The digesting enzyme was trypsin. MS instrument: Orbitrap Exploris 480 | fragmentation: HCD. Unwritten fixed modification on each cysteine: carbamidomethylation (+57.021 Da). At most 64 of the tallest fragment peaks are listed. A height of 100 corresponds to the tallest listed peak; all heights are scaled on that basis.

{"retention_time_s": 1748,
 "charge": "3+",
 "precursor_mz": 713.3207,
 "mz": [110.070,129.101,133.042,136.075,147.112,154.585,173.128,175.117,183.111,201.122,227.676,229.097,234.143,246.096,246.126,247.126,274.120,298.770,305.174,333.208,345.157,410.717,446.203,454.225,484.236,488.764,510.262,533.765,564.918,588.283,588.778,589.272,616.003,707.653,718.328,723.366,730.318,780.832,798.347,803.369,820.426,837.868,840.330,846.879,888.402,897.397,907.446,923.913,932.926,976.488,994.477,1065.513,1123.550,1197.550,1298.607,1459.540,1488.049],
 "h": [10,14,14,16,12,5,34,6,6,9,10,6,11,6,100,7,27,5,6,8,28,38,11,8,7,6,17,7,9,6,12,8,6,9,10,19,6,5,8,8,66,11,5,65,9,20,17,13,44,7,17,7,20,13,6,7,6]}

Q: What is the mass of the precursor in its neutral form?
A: The neutral mass is 2136.940 Da, from (m/z − 1.00728) × 3.

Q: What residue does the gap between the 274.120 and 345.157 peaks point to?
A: With a residue mass of 71.037, alanine (A) matches the gap of 71.037.

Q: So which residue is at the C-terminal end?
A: The residue is lysine (K).

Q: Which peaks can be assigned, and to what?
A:
147.112: y1 +K
234.143: y2 +S
333.208: y3 +V
803.369: y6 +CYF
1197.550: y10
1298.607: y11 +T
718.328: y12^2 +H
798.347: y13^2 +C
846.879: y14^2 +P
897.397: y15^2 +T
932.926: y16^2 +A
274.120: b2 +CL
345.157: b3 +A
446.203: b4 +T
840.330: b7 +PCH
129.101: y1-H2O
837.868: y14-H2O^2
888.402: y15-H2O^2
923.913: y16-H2O^2
133.042: a1
246.126: a2
707.653: parent-NH3^3
110.070: immonium H
136.075: immonium Y

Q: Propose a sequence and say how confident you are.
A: {"CLATPCHTSGHICYFVSK": "secure, 99%"}

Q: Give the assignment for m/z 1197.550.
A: m/z 1197.550: y10, the last 10 residues (SGHICYFVSK), charge 1+.

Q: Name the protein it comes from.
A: Hydroxyacylglutathione hydrolase, mitochondrial (HAGH, Q16775), residues 152 to 169.